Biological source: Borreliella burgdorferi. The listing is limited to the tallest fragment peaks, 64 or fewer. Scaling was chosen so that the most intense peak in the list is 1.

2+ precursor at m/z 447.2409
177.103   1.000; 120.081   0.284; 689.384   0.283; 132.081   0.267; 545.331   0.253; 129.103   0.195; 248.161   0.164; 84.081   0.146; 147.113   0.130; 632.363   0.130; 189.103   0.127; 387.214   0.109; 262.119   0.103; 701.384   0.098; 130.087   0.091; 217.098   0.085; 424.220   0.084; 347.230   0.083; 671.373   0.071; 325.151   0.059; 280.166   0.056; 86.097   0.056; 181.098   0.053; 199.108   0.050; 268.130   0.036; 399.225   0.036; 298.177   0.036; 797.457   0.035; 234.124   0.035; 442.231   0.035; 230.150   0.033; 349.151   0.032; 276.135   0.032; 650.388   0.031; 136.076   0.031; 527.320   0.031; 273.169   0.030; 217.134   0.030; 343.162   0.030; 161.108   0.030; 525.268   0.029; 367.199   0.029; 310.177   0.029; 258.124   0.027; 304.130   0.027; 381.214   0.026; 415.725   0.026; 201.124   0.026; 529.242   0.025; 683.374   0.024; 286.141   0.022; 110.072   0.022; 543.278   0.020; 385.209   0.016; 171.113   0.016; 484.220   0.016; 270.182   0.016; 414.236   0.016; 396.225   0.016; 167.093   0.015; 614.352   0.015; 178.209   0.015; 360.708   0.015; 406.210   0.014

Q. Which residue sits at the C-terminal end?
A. K (lysine).

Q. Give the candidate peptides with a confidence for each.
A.
- NFSGILN(deam)K (0.99)

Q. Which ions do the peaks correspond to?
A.
mz,ion
84.081,imm(K-NH3)
86.097,imm(L/I)
120.081,imm(F)
129.103,y1-H2O
130.087,y1-NH3
147.113,y1
234.124,a2
262.119,b2
273.169,y5²⁺
349.151,b3
381.214,y7-H2O²⁺
399.225,internal GILN(deam)
545.331,y5

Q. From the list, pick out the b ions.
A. b2 and b3.

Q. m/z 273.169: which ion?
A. m/z 273.169 represents y5²⁺, namely the last 5 residues (GILNK), charge 2+.

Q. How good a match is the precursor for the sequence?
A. We calculate m/z 447.2400, so the error is +2.0 ppm.